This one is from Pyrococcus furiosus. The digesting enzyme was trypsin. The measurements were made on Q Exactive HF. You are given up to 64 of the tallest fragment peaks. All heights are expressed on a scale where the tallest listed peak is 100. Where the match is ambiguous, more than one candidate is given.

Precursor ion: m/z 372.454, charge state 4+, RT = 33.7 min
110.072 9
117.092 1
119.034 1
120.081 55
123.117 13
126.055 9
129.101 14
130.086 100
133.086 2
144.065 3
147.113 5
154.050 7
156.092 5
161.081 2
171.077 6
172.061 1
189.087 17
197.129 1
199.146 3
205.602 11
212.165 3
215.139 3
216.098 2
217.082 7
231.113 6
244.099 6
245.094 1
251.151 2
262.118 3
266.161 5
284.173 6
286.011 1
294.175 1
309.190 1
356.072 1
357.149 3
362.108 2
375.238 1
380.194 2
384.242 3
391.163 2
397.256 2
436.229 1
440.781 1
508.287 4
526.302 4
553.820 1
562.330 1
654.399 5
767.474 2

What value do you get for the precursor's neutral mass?
Multiplying (m/z − 1.00728) by 4 gives a neutral mass of 1485.787 Da.

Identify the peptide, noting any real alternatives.
  SEFNEIIKEIHK | 99%

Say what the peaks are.
130.086  y1-NH3
120.081  imm(F)
189.087  a2
129.101  y1-H2O
110.072  imm(H)
217.082  b2
284.173  y2
654.399  y5
147.113  y1
266.161  y2-H2O
508.287  y4-H2O
526.302  y4
262.118  int. FN
384.242  y6^2
380.194  int. EIH
251.151  int. IH
391.163  int. EFN
397.256  y3
767.474  y6
562.330  y9^2
375.238  y6-H2O^2
440.781  y7^2
553.820  y9-NH3^2

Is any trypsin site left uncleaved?
No cut occurred after K8, so the count is 1.

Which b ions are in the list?
b2.

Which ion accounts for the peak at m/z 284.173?
The peak at m/z 284.173 belongs to y2, i.e. the last 2 residues (HK), charge 1+.

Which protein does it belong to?
DNA-directed RNA polymerase subunit Rpo1N (rpoA1, A0A5C0XPL7), residues 128 to 139; the same sequence is also encoded elsewhere (other genes: 1).